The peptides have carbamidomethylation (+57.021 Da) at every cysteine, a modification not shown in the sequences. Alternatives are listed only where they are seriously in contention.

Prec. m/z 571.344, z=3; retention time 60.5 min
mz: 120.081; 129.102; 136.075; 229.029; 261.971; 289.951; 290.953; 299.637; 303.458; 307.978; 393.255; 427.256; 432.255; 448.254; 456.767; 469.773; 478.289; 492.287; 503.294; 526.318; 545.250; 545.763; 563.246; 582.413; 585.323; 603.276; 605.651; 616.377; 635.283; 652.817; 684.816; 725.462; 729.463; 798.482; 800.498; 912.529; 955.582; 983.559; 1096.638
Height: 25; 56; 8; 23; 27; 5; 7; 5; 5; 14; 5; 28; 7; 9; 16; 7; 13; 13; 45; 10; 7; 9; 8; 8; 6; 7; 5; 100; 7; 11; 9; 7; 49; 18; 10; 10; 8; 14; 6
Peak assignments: {"y4": 432.255, "y5 +A": 503.294, "y6 +I": 616.377, "y7 +L": 729.463, "y8 +A": 800.498, "b5": 582.413, "b7 +TD": 798.482, "b8 +N": 912.529, "b8++": 456.767, "b9 +A": 983.559, "b9++": 492.287, "b10 +L": 1096.638, "b8-NH3++": 448.254}
Putative IDs: {"KRIALTDNALIARSLG": 0.90}
Mods: none | Molecular formula: C74H134N24O22 | Calculated monoisotopic mass: 1711.0105 Da | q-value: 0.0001 | Protein match: Large ribosomal subunit protein uL30 (RPL7, P18124) | Location: 165-180 | Precursor neutral mass: 1711.010 Da | Residues whose order the peaks leave open: K1-L5, T6-D7, R13-G16

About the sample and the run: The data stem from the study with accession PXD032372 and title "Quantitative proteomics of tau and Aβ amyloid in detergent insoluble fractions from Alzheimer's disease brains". Source species: Homo sapiens. Experimental condition: material: frontal cortex; clinical group: Alzheimer's disease. The protease used was Lys-N. Note that the data were acquired on Orbitrap Eclipse with HCD fragmentation.